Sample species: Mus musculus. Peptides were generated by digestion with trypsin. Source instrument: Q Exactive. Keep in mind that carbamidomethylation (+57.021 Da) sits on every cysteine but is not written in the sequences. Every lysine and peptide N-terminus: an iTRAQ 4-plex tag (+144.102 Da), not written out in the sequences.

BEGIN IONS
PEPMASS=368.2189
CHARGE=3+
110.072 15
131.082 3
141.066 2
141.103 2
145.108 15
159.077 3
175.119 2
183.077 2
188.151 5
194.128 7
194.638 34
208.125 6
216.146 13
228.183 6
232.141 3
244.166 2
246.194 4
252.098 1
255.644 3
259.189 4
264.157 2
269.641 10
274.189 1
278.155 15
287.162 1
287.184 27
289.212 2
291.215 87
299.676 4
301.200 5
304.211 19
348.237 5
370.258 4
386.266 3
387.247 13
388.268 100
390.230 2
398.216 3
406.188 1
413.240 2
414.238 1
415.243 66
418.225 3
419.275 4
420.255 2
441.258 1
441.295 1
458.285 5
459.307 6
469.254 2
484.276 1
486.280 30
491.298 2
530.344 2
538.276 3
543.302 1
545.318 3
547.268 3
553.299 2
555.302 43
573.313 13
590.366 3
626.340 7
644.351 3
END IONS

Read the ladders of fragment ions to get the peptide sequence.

The 3+ precursor at m/z 368.2189 corresponds to a neutral mass of 1101.635 Da.

Reading the y ions from the C-terminus, with water plus a proton (19.018) as the start:
y1 291.215: +272.197 = K(+144.10)
y2 388.268: +97.053 = P
y3 459.307: +71.039 = A
y4 530.344: +71.037 = A
Interval from the last y ion to the full peptide (MH+): 572.30 = a gap, left open

We read the b series from the N-terminus, starting from a proton (1.007):
b1 216.146: +215.139 = A with the terminal +144.10
b2 287.184: +71.038 = A
b3 415.243: +128.059 = Q
b4 486.280: +71.037 = A
b5 573.313: +87.033 = S
b6 644.351: +71.038 = A
From the final b ion to the full peptide (MH+, water subtracted): 440.28 = a gap, left open

Sequence matched: AAQASAAPK (theoretical mass 1101.639 Da).

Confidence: confident, 99%
Assignments: 291.215 -> y1, 388.268 -> y2, 194.638 -> y2++, 459.307 -> y3, 530.344 -> y4, 216.146 -> b1, 287.184 -> b2, 415.243 -> b3, 486.280 -> b4, 573.313 -> b5, 644.351 -> b6, 274.189 -> y1-NH3, 370.258 -> y2-H2O, 441.295 -> y3-H2O, 398.216 -> b3-NH3, 469.254 -> b4-NH3, 555.302 -> b5-H2O, 626.340 -> b6-H2O, 188.151 -> a1, 259.189 -> a2, 387.247 -> a3, 458.285 -> a4, 545.318 -> a5, 131.082 -> internal AS-CO, 141.066 -> internal AS-H2O, 159.077 -> internal AS, 145.108 -> tag ion